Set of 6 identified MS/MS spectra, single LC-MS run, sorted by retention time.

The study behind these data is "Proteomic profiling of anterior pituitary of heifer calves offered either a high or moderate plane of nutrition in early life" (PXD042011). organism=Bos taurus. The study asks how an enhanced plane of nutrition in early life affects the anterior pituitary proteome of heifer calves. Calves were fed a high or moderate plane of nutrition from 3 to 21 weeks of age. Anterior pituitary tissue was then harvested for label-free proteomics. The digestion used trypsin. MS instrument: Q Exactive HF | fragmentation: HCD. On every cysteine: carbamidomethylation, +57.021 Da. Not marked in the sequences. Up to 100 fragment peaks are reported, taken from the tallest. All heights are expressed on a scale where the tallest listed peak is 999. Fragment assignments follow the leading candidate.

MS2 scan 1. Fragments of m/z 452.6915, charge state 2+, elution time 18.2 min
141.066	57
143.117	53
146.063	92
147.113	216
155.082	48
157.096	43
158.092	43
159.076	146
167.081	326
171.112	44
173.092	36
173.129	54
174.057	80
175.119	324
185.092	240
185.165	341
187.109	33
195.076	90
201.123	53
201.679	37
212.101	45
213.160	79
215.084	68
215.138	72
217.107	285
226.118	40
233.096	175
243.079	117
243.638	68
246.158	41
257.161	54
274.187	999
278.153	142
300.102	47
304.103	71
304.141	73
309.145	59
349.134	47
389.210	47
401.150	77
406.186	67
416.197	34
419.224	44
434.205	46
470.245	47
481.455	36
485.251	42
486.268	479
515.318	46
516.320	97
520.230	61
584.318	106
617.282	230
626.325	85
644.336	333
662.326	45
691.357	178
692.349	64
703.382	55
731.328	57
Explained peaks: 146.063 [a(1)+], 158.092 [y(1)-NH3+], 174.057 [b(1)+], 175.119 [y(1)+], 246.158 [y(2)+], 309.145 [y(5)++], 406.186 [y(3)+], 520.230 [y(4)+], 617.282 [y(5)+], 731.328 [y(6)+]
Suggested sequence: (ac)-MNPNCAR (confidence 90%)
Matched intensity: 15%
Source protein: LIM and SH3 domain protein 1 (LASP1, Q3B7M5)
Protein's organism: Bos taurus

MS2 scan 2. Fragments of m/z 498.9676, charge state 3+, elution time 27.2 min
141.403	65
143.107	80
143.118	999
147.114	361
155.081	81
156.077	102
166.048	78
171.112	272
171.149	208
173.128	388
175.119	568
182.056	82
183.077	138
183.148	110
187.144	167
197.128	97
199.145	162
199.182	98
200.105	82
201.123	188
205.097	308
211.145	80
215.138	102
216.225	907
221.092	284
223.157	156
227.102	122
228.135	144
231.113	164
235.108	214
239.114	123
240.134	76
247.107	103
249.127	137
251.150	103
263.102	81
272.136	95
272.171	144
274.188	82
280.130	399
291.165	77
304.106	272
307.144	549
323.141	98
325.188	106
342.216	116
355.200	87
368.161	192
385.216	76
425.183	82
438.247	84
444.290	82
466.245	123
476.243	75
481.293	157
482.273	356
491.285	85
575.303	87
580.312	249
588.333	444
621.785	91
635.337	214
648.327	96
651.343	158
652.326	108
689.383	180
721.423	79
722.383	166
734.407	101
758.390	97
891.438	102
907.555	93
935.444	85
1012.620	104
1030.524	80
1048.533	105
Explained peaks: 147.114 [y(1)+], 291.165 [y(3)+], 355.200 [b(3)+], 491.285 [y(5)+], 588.333 [y(6)+], 689.383 [y(7)+], 907.555 [b(8)+], 1012.620 [y(10)+]
Suggested sequence: KPEKPLITPSLGSK (confidence 90%)
Matched intensity: 11%
Source protein: CD2 associated protein (CD2AP, A0A3Q1ME19)
Protein's organism: Bos taurus

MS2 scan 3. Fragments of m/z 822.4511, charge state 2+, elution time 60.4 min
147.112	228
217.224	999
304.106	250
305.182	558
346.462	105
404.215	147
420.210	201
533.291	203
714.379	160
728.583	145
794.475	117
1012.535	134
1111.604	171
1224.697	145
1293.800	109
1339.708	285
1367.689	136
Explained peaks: 147.112 [y(1)+], 305.182 [y(3)+], 420.210 [y(4)+], 533.291 [y(5)+], 714.379 [b(6)+], 1012.535 [b(9)+], 1111.604 [b(10)+], 1224.697 [b(11)+], 1339.708 [b(12)+]
Suggested sequence: SREVLELGQVLDTGK (confidence 90%)
Matched intensity: 51%
Source protein: Protein canopy homolog 4 (CNPY4, Q3SWX1)
Protein's organism: Bos taurus

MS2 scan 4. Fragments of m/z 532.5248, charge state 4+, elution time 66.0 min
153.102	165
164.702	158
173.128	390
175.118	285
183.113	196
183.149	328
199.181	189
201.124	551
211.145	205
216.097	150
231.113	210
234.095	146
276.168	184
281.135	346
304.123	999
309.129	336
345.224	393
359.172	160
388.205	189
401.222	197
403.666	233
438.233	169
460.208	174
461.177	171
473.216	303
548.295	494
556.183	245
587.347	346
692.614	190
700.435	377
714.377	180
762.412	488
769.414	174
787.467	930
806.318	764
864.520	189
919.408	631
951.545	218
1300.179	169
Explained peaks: 175.118 [y(1)+], 309.129 [internal-GGGH], 345.224 [y(3)+], 388.205 [b(3)+], 403.666 [b(7)++], 460.208 [b(8)++], 548.295 [y(11)++], 587.347 [y(5)+], 700.435 [y(6)+], 787.467 [y(7)+], 806.318 [b(7)+], 919.408 [b(8)+]
Suggested sequence: IHHGMDDLIGGGHSILEGLR (confidence 90%)
Matched intensity: 42%
Source protein: Golgi SNAP receptor complex member 2 (GOSR2, F1N652)
Protein's organism: Bos taurus

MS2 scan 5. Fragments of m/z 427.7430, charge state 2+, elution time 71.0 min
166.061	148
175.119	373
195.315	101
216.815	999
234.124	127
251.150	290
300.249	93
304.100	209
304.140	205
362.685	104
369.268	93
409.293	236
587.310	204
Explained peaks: 175.119 [y(1)+], 251.150 [b(2)+], 587.310 [y(5)-NH3+]
Suggested sequence: HLARMAR (confidence 90%)
Matched intensity: 27%
Source protein: Rho GTPase-activating protein 33 (ARHGAP33, A0AAA9TSG6)
Protein's organism: Bos taurus

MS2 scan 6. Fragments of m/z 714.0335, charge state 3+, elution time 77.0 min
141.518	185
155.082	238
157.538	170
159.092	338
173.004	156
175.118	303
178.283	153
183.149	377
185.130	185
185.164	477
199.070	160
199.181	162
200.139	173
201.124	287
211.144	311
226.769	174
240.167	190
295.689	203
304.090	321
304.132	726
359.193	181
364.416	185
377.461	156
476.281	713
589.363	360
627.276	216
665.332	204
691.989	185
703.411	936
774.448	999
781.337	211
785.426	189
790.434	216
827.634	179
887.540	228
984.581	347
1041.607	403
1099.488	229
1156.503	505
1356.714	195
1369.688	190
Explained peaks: 155.082 [internal-PG], 175.118 [y(1)+], 183.149 [a(2)+], 185.130 [internal-IA], 201.124 [internal-LS], 211.144 [b(2)+], 240.167 [a(3)+], 476.281 [y(4)+], 589.363 [y(5)+], 627.276 [b(12)++], 703.411 [y(6)+], 774.448 [y(7)+], 887.540 [y(8)+], 984.581 [y(9)+], 1041.607 [y(10)+], 1099.488 [b(10)+], 1156.503 [b(11)+]
Suggested sequence: IPGFEHASMEGPIANLSTLR (confidence 90%)
Matched intensity: 55%
Source protein: Cilia- and flagella-associated protein 36 (CFAP36, Q3ZC62)
Protein's organism: Bos taurus